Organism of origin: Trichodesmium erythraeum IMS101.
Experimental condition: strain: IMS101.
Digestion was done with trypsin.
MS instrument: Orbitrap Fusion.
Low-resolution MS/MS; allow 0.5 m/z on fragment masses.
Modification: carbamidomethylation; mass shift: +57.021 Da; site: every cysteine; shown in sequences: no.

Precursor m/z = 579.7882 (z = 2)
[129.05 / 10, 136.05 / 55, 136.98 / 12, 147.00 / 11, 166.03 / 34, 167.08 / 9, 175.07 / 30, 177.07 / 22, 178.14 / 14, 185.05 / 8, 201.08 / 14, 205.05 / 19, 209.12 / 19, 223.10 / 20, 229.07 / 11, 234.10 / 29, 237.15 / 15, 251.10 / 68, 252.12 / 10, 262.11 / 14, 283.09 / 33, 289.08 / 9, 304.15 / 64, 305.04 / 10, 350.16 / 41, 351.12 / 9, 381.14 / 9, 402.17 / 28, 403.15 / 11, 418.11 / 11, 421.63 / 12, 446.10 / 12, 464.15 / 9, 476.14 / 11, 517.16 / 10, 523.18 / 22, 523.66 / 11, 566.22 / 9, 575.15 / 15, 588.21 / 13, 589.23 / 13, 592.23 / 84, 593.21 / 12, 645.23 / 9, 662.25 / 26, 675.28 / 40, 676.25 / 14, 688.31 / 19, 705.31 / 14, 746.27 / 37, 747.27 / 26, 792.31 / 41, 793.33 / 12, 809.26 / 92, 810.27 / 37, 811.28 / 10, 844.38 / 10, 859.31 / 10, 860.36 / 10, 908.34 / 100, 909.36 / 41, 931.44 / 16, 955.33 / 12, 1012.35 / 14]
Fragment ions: 175.07 [y1 +R], 304.15 [y2 +E], 476.14 [y4 +GD], 662.25 [y5 +W], 809.26 [y6 +F], 908.34 [y7 +V], 523.18 [y8^2 +H], 251.10 [b2 +IH], 350.16 [b3 +V], 645.23 [y5-NH3], 792.31 [y6-NH3], 223.10 [a2], 351.12 [b3 iso1], 793.33 [y6-NH3 iso1], 810.27 [y6 iso1], 909.36 [y7 iso1]
Peptide: IHVFWGDER
Confidence in the match: high
Close rivals: none
Modifications: none; Molecular formula: C54H75N15O14; Monoisotopic mass: 1157.5618 Da; Precursor mass error: +0.0 ppm; Explained intensity: 42%; Backbone bonds with an ion: 7 of 8; Order not shown by the fragments: G6-D7